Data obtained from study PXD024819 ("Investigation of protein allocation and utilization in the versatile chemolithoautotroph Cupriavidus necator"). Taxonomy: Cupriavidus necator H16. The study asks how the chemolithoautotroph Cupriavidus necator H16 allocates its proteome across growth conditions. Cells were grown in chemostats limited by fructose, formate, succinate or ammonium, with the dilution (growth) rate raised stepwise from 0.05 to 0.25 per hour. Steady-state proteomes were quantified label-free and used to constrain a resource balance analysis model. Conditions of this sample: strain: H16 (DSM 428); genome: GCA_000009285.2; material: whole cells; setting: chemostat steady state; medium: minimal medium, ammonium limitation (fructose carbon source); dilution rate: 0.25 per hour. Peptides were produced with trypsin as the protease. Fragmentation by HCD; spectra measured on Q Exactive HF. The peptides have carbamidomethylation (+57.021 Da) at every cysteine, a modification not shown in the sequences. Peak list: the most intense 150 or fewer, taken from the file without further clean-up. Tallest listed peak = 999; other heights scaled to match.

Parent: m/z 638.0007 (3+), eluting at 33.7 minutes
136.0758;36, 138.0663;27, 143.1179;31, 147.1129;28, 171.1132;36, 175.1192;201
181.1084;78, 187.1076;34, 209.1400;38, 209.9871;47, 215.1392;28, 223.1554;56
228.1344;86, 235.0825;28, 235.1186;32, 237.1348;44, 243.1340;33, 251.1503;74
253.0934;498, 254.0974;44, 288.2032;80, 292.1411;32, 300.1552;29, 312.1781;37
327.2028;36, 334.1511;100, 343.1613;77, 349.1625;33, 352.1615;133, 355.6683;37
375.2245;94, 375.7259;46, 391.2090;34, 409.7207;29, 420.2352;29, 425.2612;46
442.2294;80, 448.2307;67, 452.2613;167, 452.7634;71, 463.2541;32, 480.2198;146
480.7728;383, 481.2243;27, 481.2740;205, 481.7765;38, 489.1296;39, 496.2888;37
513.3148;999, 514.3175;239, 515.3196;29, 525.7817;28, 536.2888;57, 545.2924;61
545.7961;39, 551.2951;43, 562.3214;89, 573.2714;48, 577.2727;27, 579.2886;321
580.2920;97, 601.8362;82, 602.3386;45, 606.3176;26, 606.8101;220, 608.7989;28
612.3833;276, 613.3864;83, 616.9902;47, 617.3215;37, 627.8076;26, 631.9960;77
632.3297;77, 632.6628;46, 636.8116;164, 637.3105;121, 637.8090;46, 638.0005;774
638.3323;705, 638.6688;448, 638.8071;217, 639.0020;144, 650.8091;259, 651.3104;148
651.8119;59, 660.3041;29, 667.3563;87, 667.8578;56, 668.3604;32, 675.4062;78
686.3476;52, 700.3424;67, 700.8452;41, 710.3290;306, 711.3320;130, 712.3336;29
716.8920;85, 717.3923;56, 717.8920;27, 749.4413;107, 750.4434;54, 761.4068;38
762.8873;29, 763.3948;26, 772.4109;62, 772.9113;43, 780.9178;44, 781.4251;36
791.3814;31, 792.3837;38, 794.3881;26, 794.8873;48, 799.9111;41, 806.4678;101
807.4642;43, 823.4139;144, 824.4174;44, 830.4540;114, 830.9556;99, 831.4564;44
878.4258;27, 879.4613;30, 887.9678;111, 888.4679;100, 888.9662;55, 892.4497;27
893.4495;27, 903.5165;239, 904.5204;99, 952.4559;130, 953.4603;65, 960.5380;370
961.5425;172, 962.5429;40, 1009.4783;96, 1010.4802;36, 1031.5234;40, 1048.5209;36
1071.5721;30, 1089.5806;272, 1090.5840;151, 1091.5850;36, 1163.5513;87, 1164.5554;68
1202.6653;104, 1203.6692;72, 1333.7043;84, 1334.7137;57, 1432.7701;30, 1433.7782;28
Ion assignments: y1+ +R 175.1192 | y4+ +PLQ 513.3148 | y5+ +V 612.3833 | y6+ +H 749.4413 | y6++ 375.2245 | y7+ +G 806.4678 | y8+ +P 903.5165 | y8++ 452.2613 | y9+ +G 960.5380 | y9++ 480.7728 | y10+ +E 1089.5806 | y10++ 545.2924 | y11+ +I 1202.6653 | y11++ 601.8362 | y12+ +M 1333.7043 | y12++ 667.3563 | y13+ +V 1432.7701 | y13++ 716.8920 | y14++ +Q 780.9178 | y15++ +V 830.4540 | y16++ +D 887.9678 | b2+ +HD 253.0934 | b3+ +V 352.1615 | b4+ +Q 480.2198 | b5+ +V 579.2886 | b6+ +M 710.3290 | b6++ 355.6683 | b7+ +I 823.4139 | b8+ +E 952.4559 | b9+ +G 1009.4783 | b11+ +PG 1163.5513 | b12++ +H 650.8091 | b13++ +V 700.3424 | y4-NH3+ 496.2888 | y10-H2O+ 1071.5721 | y10-H2O++ 536.2888 | y14-NH3++ 772.4109 | y16-NH3++ 879.4613 | b2-H2O+ 235.0825 | b3-H2O+ 334.1511 | b11-H2O++ 573.2714 | a5+ 551.2951 | precursor-H2O+++ 631.9960 | precursor+++ 638.0005 | HV-CO internal 209.1400 | IE-CO internal 215.1392 | VQ internal 228.1344 | HV internal 237.1348 | IE internal 243.1340 | PGH internal 292.1411 | IEG internal 300.1552 | VQV internal 327.2028 | DVQ internal 343.1613 | GPGH internal 349.1625 | PGHV internal 391.2090 | DVQV internal 442.2294 | b2+ isotope 254.0974 | y6++ isotope 375.7259 | y8++ isotope 452.7634 | b4+ isotope 481.2243 | y9++ isotope 481.2740 | y9++ 2nd isotope 481.7765 | y4+ isotope 514.3175 | y4+ 2nd isotope 515.3196 | y10++ isotope 545.7961 | b5+ isotope 580.2920 | y11++ isotope 602.3386 | y5+ isotope 613.3864 | precursor-H2O+++ isotope 632.3297 | precursor-H2O+++ 2nd isotope 632.6628 | precursor+++ isotope 638.3323 | precursor+++ 2nd isotope 638.6688 | precursor+++ 3rd isotope 639.0020 | b12++ isotope 651.3104 | b12++ 2nd isotope 651.8119 | y12++ isotope 667.8578 | y12++ 2nd isotope 668.3604 | b13++ isotope 700.8452 | b6+ isotope 711.3320 | b6+ 2nd isotope 712.3336 | y13++ isotope 717.3923 | y13++ 2nd isotope 717.8920 | y6+ isotope 750.4434 | y14-NH3++ isotope 772.9113 | y14++ isotope 781.4251 | y7+ isotope 807.4642 | b7+ isotope 824.4174 | y15++ isotope 830.9556 | y15++ 2nd isotope 831.4564 | y16++ isotope 888.4679 | y16++ 2nd isotope 888.9662 | y8+ isotope 904.5204 | b8+ isotope 953.4603 | y9+ isotope 961.5425 | y9+ 2nd isotope 962.5429 | b9+ isotope 1010.4802 | y10+ isotope 1090.5840 | y10+ 2nd isotope 1091.5850 | b11+ isotope 1164.5554 | y11+ isotope 1203.6692 | y12+ isotope 1334.7137 | y13+ isotope 1433.7782
Best hit: HDVQVMIEGPGHVPLQR
P(correct): 99%
Precursor mass error: +0.9 ppm
Organism: Cupriavidus necator
Observed mass: 1910.980 Da